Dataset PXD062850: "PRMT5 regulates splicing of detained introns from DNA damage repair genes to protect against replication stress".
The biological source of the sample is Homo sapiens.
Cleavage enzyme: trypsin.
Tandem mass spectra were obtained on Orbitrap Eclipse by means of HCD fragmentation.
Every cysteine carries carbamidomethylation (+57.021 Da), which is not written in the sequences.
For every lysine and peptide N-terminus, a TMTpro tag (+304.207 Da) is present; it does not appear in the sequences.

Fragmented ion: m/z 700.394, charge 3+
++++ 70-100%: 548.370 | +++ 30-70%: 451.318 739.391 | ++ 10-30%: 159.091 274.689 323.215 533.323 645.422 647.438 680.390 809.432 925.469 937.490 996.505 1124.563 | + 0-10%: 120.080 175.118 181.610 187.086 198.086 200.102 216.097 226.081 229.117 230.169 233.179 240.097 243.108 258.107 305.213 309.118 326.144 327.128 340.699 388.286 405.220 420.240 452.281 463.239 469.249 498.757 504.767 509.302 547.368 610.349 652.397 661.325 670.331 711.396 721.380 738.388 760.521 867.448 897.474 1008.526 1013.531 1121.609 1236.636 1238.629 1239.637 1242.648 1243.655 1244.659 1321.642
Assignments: 451.318: y1, 548.370: y2, 274.689: y2++, 647.438: y3, 760.521: y4, 452.281: b1, 509.302: b2, 610.349: b3, 739.391: b4, 925.469: b5, 996.505: b6, 1124.563: b7, 721.380: b4-H2O, 1321.642: b9-H2O, 711.396: a4, 897.474: a5, 198.086: int NT-H2O, 200.102: int AQ, 216.097: int NT, 243.108: int QN, 120.080: Imm-F, 159.091: Imm-W, 305.213: whole tag
Best candidate: FGTEWAQNTIVPK - 99%
Modified residues: only the fixed ones
Explained intensity: 57%
Probable co-eluting peptide: DLFEQALDGCPPK [z=3] - 533.323: b2, 645.422: y3, 680.390: b3, 809.432: b4, 937.490: b5, 1008.526: b6, 1121.609: b7, 1236.636: b8